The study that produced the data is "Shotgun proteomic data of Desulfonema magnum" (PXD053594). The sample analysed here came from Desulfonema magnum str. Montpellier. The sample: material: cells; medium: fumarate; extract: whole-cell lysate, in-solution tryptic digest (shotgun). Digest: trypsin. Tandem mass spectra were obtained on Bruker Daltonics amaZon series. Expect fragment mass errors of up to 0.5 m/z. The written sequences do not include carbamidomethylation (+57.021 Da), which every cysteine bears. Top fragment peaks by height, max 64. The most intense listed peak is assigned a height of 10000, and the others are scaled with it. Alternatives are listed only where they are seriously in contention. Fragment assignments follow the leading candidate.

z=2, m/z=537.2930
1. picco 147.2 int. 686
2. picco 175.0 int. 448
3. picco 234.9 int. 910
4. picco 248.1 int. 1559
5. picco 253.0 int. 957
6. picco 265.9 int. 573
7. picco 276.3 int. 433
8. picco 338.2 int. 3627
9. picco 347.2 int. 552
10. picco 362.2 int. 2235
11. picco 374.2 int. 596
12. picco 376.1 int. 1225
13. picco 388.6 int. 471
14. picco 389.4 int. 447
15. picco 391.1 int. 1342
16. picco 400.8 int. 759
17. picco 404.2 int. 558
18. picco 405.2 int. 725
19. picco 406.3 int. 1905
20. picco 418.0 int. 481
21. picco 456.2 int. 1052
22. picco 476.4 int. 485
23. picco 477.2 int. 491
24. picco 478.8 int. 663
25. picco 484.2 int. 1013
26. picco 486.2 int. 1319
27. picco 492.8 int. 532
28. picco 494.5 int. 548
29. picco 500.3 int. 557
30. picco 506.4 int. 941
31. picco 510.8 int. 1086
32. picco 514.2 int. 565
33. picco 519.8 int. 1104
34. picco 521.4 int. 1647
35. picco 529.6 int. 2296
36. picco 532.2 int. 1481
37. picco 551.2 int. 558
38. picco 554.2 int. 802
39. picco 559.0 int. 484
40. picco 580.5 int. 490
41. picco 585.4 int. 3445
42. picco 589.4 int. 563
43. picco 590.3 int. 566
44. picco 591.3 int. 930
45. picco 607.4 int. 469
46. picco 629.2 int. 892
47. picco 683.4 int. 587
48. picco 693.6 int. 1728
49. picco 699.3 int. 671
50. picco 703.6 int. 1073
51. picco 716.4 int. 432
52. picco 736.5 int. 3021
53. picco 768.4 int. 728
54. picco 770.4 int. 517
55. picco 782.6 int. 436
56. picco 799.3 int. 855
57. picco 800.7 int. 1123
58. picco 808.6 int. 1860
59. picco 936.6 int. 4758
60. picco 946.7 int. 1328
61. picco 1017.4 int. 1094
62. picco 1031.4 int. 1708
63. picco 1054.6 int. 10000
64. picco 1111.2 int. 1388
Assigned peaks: y2 (338.2); y4 (580.5); y5 (693.6); y5^2 (347.2); y6 (808.6); y7 (936.6); b4 (494.5); b5 (607.4); b6 (736.5); b2-H2O (248.1); b4-H2O (476.4); b4-NH3 (477.2); b5-H2O (589.4); b5-NH3 (590.3)
Sequence: HKDILEYR (prob. 99%)
PTMs: none | Molecular formula: C48H76N14O14 | Calculated mass: 1072.5665 Da | Error: +4.6 ppm | Matched intensity: 26% | Cleavages seen: 6 of 7 | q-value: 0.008 | Neutral mass: 1072.571 Da